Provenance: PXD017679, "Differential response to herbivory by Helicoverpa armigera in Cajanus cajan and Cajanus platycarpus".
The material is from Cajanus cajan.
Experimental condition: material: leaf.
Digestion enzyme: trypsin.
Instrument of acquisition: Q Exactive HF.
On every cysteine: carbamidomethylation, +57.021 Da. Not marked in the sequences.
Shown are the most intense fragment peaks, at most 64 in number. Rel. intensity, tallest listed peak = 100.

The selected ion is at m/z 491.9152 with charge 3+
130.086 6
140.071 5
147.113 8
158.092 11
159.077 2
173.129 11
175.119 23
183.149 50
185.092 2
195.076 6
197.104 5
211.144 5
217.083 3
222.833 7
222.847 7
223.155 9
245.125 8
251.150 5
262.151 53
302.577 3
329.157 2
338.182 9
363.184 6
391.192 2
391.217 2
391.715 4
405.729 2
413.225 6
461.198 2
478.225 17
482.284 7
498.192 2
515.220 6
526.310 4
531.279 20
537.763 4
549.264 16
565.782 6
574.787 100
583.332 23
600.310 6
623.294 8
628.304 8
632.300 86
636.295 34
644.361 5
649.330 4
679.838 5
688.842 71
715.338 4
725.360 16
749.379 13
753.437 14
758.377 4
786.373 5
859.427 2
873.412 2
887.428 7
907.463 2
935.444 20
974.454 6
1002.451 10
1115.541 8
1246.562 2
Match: PIDGRGEISASESR 0.99
Modifications: none
Formula: C59H100N20O24
Matched intensity: 70%
Backbone bonds with an ion: 11 of 13
Order not fixed by the main ion series: G4-R5, G6-E7
Ions assigned:
y1-NH3	158.092
int. SA	159.077
y1	175.119
a2	183.149
b2	211.144
int. SE	217.083
y2-NH3	245.125
y2	262.151
int. DGR	329.157
b7++	363.184
y3	391.192
y4-NH3	461.198
y4	478.225
y10-NH3++	537.763
y5	549.264
y11-H2O++	565.782
y11++	574.787
y12-H2O++	623.294
y12++	632.300
y6	636.295
y13-H2O++	679.838
y13++	688.842
b7	725.360
y7	749.379
b9-H2O	907.463
y9	935.444
y12-NH3	1246.562